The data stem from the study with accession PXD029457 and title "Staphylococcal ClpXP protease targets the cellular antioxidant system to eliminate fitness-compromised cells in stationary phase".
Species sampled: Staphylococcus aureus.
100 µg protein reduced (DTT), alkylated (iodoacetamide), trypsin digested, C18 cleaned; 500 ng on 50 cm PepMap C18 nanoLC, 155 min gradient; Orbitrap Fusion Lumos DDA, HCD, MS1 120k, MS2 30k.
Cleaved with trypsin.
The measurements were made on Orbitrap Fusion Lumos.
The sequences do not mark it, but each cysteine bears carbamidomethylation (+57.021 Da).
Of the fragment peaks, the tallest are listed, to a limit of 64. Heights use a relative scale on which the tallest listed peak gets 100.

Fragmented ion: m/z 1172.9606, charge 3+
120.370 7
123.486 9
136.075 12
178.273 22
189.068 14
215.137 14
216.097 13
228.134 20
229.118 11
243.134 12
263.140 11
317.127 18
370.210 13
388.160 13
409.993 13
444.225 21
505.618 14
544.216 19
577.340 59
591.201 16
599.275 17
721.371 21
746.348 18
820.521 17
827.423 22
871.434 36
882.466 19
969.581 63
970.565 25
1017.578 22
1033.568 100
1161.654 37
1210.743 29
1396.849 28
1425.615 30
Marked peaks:
* 577.340 = y5
* 1033.568 = y9
* 1161.654 = y10
* 189.068 = b2
* 317.127 = b3
* 746.348 = b8
* 1210.743 = y11-CH4SO
* 1396.849 = y13-CH4SO
* 544.216 = b6-H2O
* 136.075 = imm. Y
Possible sequences:
1. GMQSSALAQAVMAAAVNIDNLSVIKPVIM[Oxidation]PVAYK: 60%
2. another sequence or form: 40%
Measured neutral mass: 3515.860 Da